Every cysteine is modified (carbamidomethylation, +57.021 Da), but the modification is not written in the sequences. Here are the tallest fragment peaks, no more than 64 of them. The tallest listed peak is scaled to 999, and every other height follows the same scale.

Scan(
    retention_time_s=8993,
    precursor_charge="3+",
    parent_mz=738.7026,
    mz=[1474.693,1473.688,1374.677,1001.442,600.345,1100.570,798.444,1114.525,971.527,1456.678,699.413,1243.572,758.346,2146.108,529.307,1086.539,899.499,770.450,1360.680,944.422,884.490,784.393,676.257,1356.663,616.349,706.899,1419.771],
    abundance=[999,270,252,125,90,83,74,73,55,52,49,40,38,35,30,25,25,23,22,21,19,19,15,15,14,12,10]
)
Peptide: IVRGNDECGIESNAVAGLPSR, 0.99
Mods: only the fixed ones
Error: +0.0 ppm
Matched intensity: 28%
Bonds covered: 10 of 20
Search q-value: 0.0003
Protein: Peptidase C1A papain C-terminal domain-containing protein (LOC112292790, A0A2K1L0G2)
Taxon: Physcomitrium patens
Neutral mass: 2213.086 Da
Order not fixed by the main ion series: I1-E7, G17-R21
Fragment ions:
529.307 y5
600.345 y6 +A
699.413 y7 +V
770.450 y8 +A
884.490 y9 +N
971.527 y10 +S
1100.570 y11 +E
784.393 b7
944.422 b8 +C
1001.442 b9 +G
1114.525 b10 +I
1243.572 b11 +E
758.346 b14²⁺ +SNA
1086.539 a10

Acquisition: Organism of origin: Physcomitrium patens. Proteolysis: trypsin. Note that the instrument was LTQ Orbitrap Velos.